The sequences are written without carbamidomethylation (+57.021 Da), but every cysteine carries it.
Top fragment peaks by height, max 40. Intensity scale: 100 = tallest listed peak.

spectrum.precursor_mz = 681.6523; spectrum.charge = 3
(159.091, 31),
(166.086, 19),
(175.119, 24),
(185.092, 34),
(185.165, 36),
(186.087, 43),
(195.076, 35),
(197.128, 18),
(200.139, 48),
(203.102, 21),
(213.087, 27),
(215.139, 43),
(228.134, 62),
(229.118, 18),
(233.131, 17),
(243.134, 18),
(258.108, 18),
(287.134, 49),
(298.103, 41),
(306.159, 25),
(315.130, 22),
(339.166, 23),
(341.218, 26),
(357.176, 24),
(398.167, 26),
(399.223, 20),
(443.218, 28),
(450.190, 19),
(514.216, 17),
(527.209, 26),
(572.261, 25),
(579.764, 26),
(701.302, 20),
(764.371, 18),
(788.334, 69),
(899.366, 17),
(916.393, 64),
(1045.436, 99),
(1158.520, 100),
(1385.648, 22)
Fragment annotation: 175.119 is y1 +R; 306.159 is y2 +M; 443.218 is y3 +H; 572.261 is y4 +E; 701.302 is y5 +E; 788.334 is y6 +S; 916.393 is y7 +Q; 1045.436 is y8 +E; 1158.520 is y9 +L; 579.764 is y9++; 1385.648 is y11 +NI; 899.366 is y7-NH3; 450.190 is y7-NH3++; 514.216 is y8-H2O++; 213.087 is b2-H2O; 398.167 is b4-H2O; 527.209 is b5-H2O; 203.102 is a2; 186.087 is int GQ; 200.139 is int IN-CO; 215.139 is int EI-CO; 228.134 is int IN; 243.134 is int EI; 258.108 is int QE; 287.134 is int TGQ; 315.130 is int GQE; 339.166 is int EIN-H2O; 341.218 is int INI; 357.176 is int EIN
Top candidate: ETGQEINILEQSEEHMR - high, 99%
Modifications: none
Elemental formula: C83H135N25O33S
Calculated monoisotopic mass: 2041.9375 Da
Precursor mass error: -1.2 ppm
Share of listed intensity explained: 78%
Cleavages seen: 10 of 16
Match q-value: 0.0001
Protein: Oligopeptide transport ATP-binding protein AppD (appD, B5Y897)
Species: Coprothermobacter proteolyticus
Residues whose order the peaks leave open: E1-I6, N7-I8

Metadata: Experimental condition: organism: SEM1b microbial consortium (Ruminiclostridium thermocellum, Coprothermobacter proteolyticus, Methanothermobacter thermautotrophicus and others); material: cells from culture; medium: spruce cellulose medium; time: 13 h. The proteins underwent trypsin digestion. Fragmentation was carried out by HCD, with Q Exactive as the instrument.